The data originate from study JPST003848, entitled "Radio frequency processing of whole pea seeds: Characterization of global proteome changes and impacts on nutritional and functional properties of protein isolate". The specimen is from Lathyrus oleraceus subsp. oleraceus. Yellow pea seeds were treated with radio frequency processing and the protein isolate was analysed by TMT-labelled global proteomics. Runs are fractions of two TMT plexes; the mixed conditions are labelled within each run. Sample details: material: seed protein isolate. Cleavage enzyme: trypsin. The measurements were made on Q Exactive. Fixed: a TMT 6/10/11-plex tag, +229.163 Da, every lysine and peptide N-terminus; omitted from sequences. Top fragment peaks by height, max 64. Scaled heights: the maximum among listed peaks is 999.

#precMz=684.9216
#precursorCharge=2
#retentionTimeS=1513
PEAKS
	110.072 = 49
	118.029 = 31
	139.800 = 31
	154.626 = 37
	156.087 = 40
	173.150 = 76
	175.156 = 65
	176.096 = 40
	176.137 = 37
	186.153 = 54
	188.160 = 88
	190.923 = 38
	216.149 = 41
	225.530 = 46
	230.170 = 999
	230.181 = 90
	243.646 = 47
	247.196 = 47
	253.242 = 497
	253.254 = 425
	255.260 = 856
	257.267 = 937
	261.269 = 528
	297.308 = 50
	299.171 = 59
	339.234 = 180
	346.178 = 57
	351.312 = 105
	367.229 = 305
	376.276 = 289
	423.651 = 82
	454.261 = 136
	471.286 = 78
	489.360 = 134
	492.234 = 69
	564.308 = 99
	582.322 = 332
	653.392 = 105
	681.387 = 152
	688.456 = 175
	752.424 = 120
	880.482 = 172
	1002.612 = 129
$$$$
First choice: HSQVAQIK
Estimated confidence: 0.99
Elemental formula: C55[13C]8H107N15[15N]2O16 | Theoretical neutral mass: 1367.8291 Da | Explained intensity: 43% | Bond coverage: 7 of 7 | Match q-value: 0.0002 | Measured neutral mass: 1367.829 Da
Peak assignments: 110.072: H immonium, 230.170: whole tag, 299.171: internal QVA, 339.234: a1, 367.229: b1, 376.276: y1, 454.261: b2, 489.360: y2, 564.308: b3-H2O, 582.322: b3, 653.392: a4, 681.387: b4, 688.456: y4, 752.424: b5, 880.482: b6, 1002.612: y7